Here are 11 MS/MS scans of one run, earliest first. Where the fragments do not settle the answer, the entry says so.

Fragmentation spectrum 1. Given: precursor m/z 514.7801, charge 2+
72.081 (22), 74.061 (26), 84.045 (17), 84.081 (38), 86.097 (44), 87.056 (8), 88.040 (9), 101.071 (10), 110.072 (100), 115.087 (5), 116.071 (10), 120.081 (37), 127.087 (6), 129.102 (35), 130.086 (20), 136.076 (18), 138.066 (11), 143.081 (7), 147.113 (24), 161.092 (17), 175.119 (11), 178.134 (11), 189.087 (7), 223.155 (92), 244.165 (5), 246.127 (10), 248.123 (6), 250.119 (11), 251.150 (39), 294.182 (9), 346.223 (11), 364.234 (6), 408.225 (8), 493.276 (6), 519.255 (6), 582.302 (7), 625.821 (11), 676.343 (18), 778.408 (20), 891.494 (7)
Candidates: {"HIIEQNFK": "confident, 99%"}
Modified residues: none
Calculated monoisotopic mass: 1027.5451 Da
Mass error: +0.6 ppm
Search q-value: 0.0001
Order taken from the database: none
Ions assigned: imm. E-H2O at 84.045, imm. K-NH3 at 84.081, imm. L/I at 86.097, imm. N at 87.056, imm. Q at 101.071, imm. H at 110.072, imm. F at 120.081, y1-H2O at 129.102, y1-NH3 at 130.086, y1 at 147.113, a2 at 223.155, b2 at 251.150, y2 at 294.182, b3-H2O at 346.223, b3 at 364.234, y3 at 408.225, b4 at 493.276, y4-NH3 at 519.255, y6 at 778.408, y7 at 891.494

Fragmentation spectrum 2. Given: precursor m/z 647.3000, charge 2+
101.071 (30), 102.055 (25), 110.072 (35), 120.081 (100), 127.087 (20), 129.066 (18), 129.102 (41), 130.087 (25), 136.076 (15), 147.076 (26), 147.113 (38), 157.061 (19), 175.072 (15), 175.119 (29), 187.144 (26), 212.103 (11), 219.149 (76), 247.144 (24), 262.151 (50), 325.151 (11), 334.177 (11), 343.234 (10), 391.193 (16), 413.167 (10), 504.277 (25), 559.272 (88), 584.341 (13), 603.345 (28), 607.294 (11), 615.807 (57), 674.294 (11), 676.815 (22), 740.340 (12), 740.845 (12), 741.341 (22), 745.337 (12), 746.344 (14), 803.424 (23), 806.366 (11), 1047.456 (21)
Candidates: {"VFSSQADPEGEK": "confident, 99%"}
Modified residues: none
Calculated monoisotopic mass: 1292.5885 Da
Mass error: -2.3 ppm
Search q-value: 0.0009
Protein match: Neutral alpha-glucosidase AB (GANAB, A0A671WPC5)
Location: 199-210
Organism: Sparus aurata
Order taken from the database: V1-F2, S4-Q5, P8-E11
Ions assigned: imm. Q at 101.071, imm. E at 102.055, imm. F at 120.081, y1-H2O at 129.102, y1-NH3 at 130.087, y1 at 147.113, a2 at 219.149, b2 at 247.144, b3 at 334.177, int ADPE at 413.167, y5 at 559.272, y6 at 674.294, y7 at 745.337, y10 at 1047.456
Likely also present: SSGPNQQDGHEAEVIESR [z=3] - b2 at 175.072, y1 at 175.119, y2 at 262.151, y3 at 391.193, y4 at 504.277, y5 at 603.345, y7 at 803.424

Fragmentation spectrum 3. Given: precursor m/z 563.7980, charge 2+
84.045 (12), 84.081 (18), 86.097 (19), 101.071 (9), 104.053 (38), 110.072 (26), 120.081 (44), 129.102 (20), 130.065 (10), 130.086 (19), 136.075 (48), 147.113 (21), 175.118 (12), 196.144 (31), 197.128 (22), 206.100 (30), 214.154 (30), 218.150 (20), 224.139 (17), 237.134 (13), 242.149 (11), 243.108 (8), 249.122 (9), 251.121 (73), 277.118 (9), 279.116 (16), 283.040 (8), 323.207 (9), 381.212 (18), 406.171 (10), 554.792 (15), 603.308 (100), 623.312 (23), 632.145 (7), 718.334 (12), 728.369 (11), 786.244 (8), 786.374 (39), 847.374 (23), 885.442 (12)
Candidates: {"QLVYNQYAK": "confident, 99%"}
Modified residues: none
Calculated monoisotopic mass: 1125.5819 Da
Mass error: -0.4 ppm
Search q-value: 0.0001
Order taken from the database: Q1-L2, N5-Q6
Ions assigned: imm. Q-NH3 at 84.045, imm. K-NH3 at 84.081, imm. L/I at 86.097, a1 at 101.071, y1-H2O at 129.102, y1-NH3 at 130.086, imm. Y at 136.075, y1 at 147.113, a2 at 214.154, y2 at 218.150, b2-H2O at 224.139, b2 at 242.149, b3-H2O at 323.207, y3 at 381.212, int YNQ at 406.171, precursor-H2O^2 at 554.792, y5 at 623.312, b6-H2O at 728.369, y6 at 786.374, y7 at 885.442

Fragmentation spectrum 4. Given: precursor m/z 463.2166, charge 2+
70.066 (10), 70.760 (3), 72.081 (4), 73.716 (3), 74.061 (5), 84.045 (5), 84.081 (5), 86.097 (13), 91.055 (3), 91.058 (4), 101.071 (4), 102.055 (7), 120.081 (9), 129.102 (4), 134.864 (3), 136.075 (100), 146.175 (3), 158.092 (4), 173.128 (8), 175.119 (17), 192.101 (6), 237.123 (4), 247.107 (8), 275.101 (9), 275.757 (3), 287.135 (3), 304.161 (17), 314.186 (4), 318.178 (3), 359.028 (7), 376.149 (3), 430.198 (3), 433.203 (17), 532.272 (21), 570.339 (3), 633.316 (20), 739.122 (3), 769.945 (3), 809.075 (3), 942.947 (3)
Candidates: {"[Acetyl]-SYTVEER": "confident, 99%"}
Modified residues: acetylation on the N-terminus
Calculated monoisotopic mass: 924.4189 Da
Mass error: -0.2 ppm
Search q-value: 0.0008
Protein match: inorganic diphosphatase (PPA1, A0A671XX14)
Location: 2-8
Organism: Sparus aurata
Order taken from the database: S1-Y2
Ions assigned: imm. V at 72.081, imm. T at 74.061, imm. E-H2O at 84.045, a1 at 102.055, imm. Y at 136.075, y1-NH3 at 158.092, y1 at 175.119, b2-H2O at 275.101, y2-NH3 at 287.135, y2 at 304.161, b3-H2O at 376.149, y3 at 433.203, y4 at 532.272, y5 at 633.316

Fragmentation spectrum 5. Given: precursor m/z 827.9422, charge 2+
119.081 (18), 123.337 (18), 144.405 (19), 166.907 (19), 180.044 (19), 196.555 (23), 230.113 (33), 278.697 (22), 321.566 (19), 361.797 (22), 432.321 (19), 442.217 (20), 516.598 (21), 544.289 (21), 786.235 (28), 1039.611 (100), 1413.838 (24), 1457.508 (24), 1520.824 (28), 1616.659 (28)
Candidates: {"TQSNGQPVAVAQVEVK": "possible, 60%", "something unlisted": "possible, 40%"}
Ions assigned: b2 at 230.113, y10 at 1039.611

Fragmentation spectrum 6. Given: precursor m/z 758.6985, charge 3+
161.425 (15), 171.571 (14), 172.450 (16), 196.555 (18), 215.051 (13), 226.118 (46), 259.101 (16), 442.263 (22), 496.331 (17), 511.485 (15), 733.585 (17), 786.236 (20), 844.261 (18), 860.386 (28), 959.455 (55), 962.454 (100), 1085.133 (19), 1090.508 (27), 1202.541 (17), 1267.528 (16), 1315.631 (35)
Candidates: {"HTGFSSSVGVPQQPDEAEFVR": "possible, 60%", "something unlisted": "possible, 40%"}
Ions assigned: int PQ at 226.118, b9 at 860.386, b10 at 959.455, y8 at 962.454, y9 at 1090.508, y11 at 1315.631

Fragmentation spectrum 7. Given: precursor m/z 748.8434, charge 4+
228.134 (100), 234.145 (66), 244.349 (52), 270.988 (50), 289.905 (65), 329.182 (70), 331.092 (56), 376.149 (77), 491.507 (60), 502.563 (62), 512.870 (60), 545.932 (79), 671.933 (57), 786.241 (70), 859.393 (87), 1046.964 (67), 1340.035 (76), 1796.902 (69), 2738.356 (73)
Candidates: {"INTLNQDTPYDYGSVMHYHQYAFSK": "possible, 60%", "something unlisted": "possible, 40%"}
Ions assigned: b2 at 228.134, y2 at 234.145, b3 at 329.182, int PYD at 376.149, y14^2 at 859.393, y17^2 at 1046.964

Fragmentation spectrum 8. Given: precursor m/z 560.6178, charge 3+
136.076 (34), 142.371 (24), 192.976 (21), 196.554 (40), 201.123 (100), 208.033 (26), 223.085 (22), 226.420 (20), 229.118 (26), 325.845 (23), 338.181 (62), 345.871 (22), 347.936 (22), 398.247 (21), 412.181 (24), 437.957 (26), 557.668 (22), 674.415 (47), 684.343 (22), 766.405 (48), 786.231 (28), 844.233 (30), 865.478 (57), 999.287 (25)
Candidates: {"DLSAAGYHVLSIDYR": "probable, 90%"}
Modified residues: none
Calculated monoisotopic mass: 1678.8315 Da
Mass error: +0.1 ppm
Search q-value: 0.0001
Protein match: AB hydrolase-1 domain-containing protein (A0A671WL38)
Location: 43-57
Organism: Sparus aurata
Order taken from the database: D1-L2, S3-H8, L10-D13, Y14-R15
Ions assigned: imm. Y at 136.076, a2 at 201.123, b2 at 229.118, y2 at 338.181, y6 at 766.405, y7 at 865.478

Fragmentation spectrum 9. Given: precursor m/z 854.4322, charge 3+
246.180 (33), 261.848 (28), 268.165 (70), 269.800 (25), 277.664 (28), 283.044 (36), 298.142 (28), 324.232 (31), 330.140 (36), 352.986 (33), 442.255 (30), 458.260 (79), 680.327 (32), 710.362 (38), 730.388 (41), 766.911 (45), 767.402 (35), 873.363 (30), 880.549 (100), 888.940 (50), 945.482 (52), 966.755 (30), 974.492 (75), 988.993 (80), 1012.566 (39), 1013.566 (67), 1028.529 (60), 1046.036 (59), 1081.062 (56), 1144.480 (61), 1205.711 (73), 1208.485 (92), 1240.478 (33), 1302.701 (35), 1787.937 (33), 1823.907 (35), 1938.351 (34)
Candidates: {"NSQAALSLDELPSLYTRPEAETR": "probable, 90%"}
Modified residues: none
Calculated monoisotopic mass: 2560.2769 Da
Mass error: -0.8 ppm
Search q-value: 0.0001
Protein match: MICOS complex subunit (APOO, A0A671X919)
Location: 34-56
Organism: Sparus aurata
Order taken from the database: N1-Q3, A5-L6, D9-E10, P12-R23
Ions assigned: b3 at 330.140, y12^2 at 710.362, y13^2 at 766.911, b8-H2O at 767.402, y15^2 at 888.940, y16^2 at 945.482, y17^2 at 988.993, y19^2 at 1081.062

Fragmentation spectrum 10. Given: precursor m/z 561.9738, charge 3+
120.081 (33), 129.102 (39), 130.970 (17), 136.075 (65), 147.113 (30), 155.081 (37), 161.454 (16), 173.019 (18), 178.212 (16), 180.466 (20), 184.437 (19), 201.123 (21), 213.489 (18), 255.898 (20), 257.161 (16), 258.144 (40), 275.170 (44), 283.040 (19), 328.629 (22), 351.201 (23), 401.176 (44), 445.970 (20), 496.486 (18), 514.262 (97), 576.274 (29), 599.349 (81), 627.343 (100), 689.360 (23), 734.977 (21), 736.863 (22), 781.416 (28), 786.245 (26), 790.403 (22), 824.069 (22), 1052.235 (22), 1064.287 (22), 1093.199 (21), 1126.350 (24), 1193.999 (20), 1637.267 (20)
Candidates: {"RDELIPGLTLWDQK": "confident, 99%"}
Modified residues: none
Calculated monoisotopic mass: 1682.8992 Da
Mass error: +0.2 ppm
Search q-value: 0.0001
Order taken from the database: R1-E3, P6-G7, W11-D12
Ions assigned: y1-H2O at 129.102, y1 at 147.113, y2-H2O at 257.161, y2-NH3 at 258.144, y2 at 275.170, b3 at 401.176, b4 at 514.262, y4 at 576.274, a5 at 599.349, b5 at 627.343, y5 at 689.360, b7 at 781.416, y6 at 790.403

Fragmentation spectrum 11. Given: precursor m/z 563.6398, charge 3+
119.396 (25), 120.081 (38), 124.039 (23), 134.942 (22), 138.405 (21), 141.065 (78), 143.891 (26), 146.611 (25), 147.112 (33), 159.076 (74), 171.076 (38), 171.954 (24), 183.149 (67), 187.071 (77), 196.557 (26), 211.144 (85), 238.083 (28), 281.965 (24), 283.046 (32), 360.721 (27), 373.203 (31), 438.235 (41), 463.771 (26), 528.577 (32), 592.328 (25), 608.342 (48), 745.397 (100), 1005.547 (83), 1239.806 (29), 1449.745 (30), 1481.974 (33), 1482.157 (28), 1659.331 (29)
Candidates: {"GESTPLVFLHGLFGSK": "probable, 90%"}
Modified residues: none
Calculated monoisotopic mass: 1687.8934 Da
Mass error: +2.5 ppm
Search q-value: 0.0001
Protein match: sn-1-specific diacylglycerol lipase ABHD11 (ABHD11, A0A671X5T7)
Location: 55-70
Organism: Sparus aurata
Order taken from the database: G1-E2, S3-V7, F8-L9, G11-L12, F13-S15
Ions assigned: imm. F at 120.081, y1 at 147.112, a2 at 159.076, b2 at 187.071, y7^2 at 373.203, y4 at 438.235, y6 at 608.342, y7 at 745.397, y9 at 1005.547

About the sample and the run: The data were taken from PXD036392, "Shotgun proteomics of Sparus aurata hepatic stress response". The sample under study is from Sparus aurata. Recorded for this sample: material: liver; trial: overcrowding; time: 54 days. Digestion of the proteins employed trypsin. Source instrument: Q Exactive.